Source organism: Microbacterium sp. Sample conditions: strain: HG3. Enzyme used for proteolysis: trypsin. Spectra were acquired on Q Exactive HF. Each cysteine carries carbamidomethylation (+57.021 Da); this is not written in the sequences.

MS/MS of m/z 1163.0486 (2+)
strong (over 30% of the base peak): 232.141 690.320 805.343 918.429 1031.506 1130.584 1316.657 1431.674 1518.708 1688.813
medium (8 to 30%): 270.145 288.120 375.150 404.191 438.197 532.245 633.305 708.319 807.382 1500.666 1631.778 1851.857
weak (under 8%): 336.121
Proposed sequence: VSTADYGLSDGEVILDGTQGDGR (0.99)
Monoisotopic mass: 2324.0768 Da
Matched intensity: 96%
Backbone bonds with an ion: 15 of 22
Observed mass: 2324.083 Da
Residues the ladder does not order: V1-D5, G11-E12, G20-D21, G22-R23
Peak labels: 690.320 y7+, 1518.708 y15+, 918.429 y9+, 1688.813 y17+, 805.343 y8+, 232.141 y2+, 1316.657 y13+, 1031.506 y10+, 1130.584 y11+, 1431.674 y14+, 404.191 y4+, 1631.778 y16+, 288.120 internal TAD, 375.150 internal STAD, 270.145 b3-H2O+, 532.245 y5+, 1851.857 y18+, 633.305 y6+, 807.382 b8+, 336.121 internal DYG